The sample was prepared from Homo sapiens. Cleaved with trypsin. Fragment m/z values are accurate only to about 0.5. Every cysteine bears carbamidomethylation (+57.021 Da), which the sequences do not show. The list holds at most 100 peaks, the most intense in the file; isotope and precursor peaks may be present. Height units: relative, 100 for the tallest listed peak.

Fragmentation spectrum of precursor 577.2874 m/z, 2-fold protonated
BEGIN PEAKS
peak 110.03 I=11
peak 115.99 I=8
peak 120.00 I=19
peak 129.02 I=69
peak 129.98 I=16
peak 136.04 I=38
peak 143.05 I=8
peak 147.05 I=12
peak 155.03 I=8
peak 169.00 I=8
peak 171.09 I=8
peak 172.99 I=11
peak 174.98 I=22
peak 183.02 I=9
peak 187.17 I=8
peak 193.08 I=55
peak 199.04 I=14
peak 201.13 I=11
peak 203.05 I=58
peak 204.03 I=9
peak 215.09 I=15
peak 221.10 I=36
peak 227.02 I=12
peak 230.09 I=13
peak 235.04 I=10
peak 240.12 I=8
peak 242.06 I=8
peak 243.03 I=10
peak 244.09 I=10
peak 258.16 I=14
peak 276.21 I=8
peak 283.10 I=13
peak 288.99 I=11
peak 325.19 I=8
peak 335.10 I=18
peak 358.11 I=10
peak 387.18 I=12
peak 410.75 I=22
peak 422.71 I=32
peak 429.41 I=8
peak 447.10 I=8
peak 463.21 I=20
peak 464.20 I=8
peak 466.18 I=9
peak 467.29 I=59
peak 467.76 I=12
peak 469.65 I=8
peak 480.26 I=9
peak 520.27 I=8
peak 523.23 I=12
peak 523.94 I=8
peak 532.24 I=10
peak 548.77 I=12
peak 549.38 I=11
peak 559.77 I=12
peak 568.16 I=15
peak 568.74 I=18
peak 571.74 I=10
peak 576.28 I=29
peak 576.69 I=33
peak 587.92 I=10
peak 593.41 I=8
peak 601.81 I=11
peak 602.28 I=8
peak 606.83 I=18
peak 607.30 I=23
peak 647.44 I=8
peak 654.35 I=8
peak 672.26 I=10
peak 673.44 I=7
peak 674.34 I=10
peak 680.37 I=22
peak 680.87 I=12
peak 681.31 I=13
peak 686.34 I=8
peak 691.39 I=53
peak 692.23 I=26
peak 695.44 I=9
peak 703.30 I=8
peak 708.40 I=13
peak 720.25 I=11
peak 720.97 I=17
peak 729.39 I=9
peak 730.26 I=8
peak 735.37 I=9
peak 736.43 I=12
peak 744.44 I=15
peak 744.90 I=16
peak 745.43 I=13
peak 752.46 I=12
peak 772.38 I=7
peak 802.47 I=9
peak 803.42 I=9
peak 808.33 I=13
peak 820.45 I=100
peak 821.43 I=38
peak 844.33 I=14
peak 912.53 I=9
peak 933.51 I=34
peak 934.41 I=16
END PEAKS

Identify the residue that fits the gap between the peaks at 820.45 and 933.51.
The interval measures 113.06 and matches leucine or isoleucine (L/I), residue mass 113.08.

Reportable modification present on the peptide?
Negative.

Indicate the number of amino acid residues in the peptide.
Residues: 9.

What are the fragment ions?
- 174.98: y1
- 335.10: y2
- 691.39: y5
- 820.45: y6
- 933.51: y7
- 467.29: y7²⁺
- 548.77: y8²⁺
- 221.10: b2
- 203.05: b2-H2O
- 193.08: a2
- 463.21: y3 or b4
- 136.04: imm. Y
- 692.23: y5 13C
- 821.43: y6 13C
- 934.41: y7 13C

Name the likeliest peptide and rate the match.
GYIEDLKCR - confident, 99%

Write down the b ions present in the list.
b2.